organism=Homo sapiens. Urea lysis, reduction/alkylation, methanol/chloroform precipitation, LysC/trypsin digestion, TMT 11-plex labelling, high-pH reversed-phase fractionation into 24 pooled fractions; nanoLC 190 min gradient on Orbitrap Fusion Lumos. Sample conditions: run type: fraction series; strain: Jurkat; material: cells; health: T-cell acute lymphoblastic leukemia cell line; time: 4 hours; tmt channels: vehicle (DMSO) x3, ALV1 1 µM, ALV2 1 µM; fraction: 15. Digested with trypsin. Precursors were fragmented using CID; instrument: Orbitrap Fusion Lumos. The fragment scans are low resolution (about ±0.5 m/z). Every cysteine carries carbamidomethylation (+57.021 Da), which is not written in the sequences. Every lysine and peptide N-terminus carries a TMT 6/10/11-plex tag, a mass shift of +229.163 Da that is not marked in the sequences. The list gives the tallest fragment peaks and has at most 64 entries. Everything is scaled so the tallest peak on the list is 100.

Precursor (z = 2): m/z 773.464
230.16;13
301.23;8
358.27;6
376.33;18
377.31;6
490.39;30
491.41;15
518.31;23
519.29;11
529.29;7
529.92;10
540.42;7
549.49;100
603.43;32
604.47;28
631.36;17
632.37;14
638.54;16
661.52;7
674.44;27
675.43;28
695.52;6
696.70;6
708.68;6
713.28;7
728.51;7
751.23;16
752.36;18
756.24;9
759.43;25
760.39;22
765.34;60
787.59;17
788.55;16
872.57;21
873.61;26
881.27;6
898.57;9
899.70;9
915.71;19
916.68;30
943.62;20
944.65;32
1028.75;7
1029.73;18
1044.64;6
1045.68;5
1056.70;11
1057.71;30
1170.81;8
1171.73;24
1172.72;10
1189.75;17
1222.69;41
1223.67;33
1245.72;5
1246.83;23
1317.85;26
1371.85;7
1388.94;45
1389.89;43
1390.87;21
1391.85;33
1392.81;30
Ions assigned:
376.33 → y1
490.39 → y2
603.43 → y3
674.44 → y4
787.59 → y5
915.71 → y6
1028.75 → y7
1245.72 → y9
301.23 → b1
518.31 → b3
631.36 → b4
759.43 → b5
872.57 → b6
943.62 → b7
1056.70 → b8
898.57 → y6-17
1171.73 → y8-17
765.34 → precursor-17^2+
377.31 → y1 iso1
1172.72 → y8-17 iso1
Proposed sequence: AGCIQLALNK
Chance of being right: 99%
Formula: C62[13C]8H122N16[15N]2O18S
Intensity explained: 31%
Bond coverage: 8 of 9
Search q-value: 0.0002
Protein's organism: Homo sapiens
Observed mass: 1544.913 Da
Order taken from the database: G2-C3